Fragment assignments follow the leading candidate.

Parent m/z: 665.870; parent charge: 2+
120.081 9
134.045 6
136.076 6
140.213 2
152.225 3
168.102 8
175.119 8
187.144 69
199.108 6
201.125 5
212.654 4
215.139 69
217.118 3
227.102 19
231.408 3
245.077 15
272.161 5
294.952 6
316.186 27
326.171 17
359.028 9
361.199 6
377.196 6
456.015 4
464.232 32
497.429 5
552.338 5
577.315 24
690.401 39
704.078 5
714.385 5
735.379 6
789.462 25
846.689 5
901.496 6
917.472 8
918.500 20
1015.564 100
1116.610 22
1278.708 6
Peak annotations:
y1 +R: 175.12
y3 +AM: 377.20
y4 +S: 464.23
y5 +L: 577.32
y6 +L: 690.40
y7 +V: 789.46
y8 +E: 918.50
y9 +P: 1015.56
y10 +T: 1116.61
b2 +TL: 215.14
b3 +T: 316.19
y8-NH3: 901.50
a2: 187.14
int. TP: 199.11
int. LS: 201.13
int. PE: 227.10
int. LSA: 272.16
int. PEV: 326.17
int. PEVLL: 552.34
Peptide call: TLTPEVLLSAMR
Confidence: fairly confident, 90%
Also possible: none
Chemical formula: C58H103N15O18S
Calculated mass: 1329.7326 Da
Intensity explained: 81%
Bonds covered: 9 of 11
Source protein: Solute carrier family 22 member 12 (SLC22A12, Q96S37)
Protein positions: 314-325
Organism: Homo sapiens
Measured neutral mass: 1329.725 Da
Residues whose order the peaks leave open: T1-L2, A10-M11

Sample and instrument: Sample source (organism): Homo sapiens. For these spectra the fragmentation method was HCD.